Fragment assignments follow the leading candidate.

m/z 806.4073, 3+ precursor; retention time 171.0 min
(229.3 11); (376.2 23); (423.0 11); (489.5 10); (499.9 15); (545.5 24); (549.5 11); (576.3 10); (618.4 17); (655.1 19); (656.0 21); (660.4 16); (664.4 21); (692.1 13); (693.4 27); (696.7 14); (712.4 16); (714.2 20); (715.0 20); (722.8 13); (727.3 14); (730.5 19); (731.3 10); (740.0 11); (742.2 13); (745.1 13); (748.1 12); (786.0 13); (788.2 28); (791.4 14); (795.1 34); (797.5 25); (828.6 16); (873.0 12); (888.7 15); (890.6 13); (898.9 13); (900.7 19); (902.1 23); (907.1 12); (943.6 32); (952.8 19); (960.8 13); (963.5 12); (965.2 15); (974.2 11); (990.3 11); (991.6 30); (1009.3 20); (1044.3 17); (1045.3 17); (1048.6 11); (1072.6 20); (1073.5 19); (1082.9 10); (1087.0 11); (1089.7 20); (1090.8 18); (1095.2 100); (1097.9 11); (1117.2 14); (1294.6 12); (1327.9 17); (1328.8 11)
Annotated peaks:
229.3 → y2
1072.6 → b8
722.8 → b11^2
952.8 → b15^2
1009.3 → b16^2
1095.2 → b18^2
727.3 → y7-H2O
943.6 → b15-H2O^2
Leading candidate: (tmt)-MPASLDDLPQFNNC(cam)ALATPL (confidence 60%); else something else (confidence 40%)

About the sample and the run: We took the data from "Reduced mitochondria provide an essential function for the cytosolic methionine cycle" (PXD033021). The origin of the sample is Paratrimastix pyriformis. Experimental condition: material: cells; tmt channels: differential centrifugation subcellular fractions (LOPIT). Peptides were produced with trypsin as the protease. The mass spectrometer used was Orbitrap Fusion, with CID as the fragmentation method. Low-resolution MS/MS; allow 0.5 m/z on fragment masses.